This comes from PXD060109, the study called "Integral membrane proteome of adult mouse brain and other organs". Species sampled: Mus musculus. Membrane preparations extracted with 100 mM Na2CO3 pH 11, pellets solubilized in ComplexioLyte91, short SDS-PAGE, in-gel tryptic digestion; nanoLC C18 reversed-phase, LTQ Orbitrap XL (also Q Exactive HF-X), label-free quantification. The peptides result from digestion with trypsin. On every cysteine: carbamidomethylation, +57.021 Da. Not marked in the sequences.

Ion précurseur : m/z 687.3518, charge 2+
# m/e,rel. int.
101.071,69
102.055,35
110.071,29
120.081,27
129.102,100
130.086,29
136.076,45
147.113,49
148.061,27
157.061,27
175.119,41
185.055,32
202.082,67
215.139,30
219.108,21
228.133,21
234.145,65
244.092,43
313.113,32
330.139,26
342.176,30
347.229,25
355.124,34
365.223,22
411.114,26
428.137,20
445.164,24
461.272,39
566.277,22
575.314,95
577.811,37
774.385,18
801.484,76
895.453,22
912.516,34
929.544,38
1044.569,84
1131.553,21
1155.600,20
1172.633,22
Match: SNQDQILNNLSK
Certainty: confident
PTMs: none
Chemical formula: C56H96N18O22
Matched intensity: 71%
Bond coverage: 9 of 11
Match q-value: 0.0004
From protein: Procollagen C-endopeptidase enhancer 1 (Pcolce, Q61398)
Species: Mus musculus
Neutral mass: 1372.689 Da
Ions assigned:
129.10,y1-H2O
575.31,y5
1044.57,y9
801.48,y7
101.07,Q immonium
202.08,b2
234.15,y2
147.11,y1
244.09,internal QD
461.27,y4
929.54,y8
577.81,y10-H2O++
912.52,y8-NH3
313.11,b3-NH3
185.06,b2-NH3
342.18,internal LNN
130.09,y1-NH3
330.14,b3
347.23,y3
445.16,b4
1172.63,y10
228.13,internal LN
1155.60,y10-NH3
428.14,b4-NH3